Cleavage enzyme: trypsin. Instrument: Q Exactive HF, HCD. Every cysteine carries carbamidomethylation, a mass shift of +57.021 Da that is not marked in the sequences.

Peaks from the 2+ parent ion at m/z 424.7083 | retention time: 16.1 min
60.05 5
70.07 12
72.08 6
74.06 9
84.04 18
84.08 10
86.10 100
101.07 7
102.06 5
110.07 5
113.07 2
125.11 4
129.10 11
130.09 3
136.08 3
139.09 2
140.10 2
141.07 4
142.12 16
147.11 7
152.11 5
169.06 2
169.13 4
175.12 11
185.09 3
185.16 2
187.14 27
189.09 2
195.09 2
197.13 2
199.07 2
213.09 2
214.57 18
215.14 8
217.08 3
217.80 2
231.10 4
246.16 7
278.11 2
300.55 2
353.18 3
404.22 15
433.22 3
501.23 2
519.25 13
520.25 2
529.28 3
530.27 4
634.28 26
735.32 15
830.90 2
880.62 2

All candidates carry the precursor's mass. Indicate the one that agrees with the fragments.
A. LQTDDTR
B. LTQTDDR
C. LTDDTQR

Option: C; peptide: LTDDTQR.

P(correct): 98%
Peak labels: 74.06 = imm T, 84.04 = imm Q-NH3, 86.10 = imm L/I, 101.07 = imm Q, 175.12 = y1, 187.14 = a2, 189.09 = TD-CO internal, 197.13 = b2-H2O, 199.07 = TD-H2O internal, 215.14 = b2, 217.08 = TD internal, 404.22 = y3, 519.25 = y4, 634.28 = y5, 735.32 = y6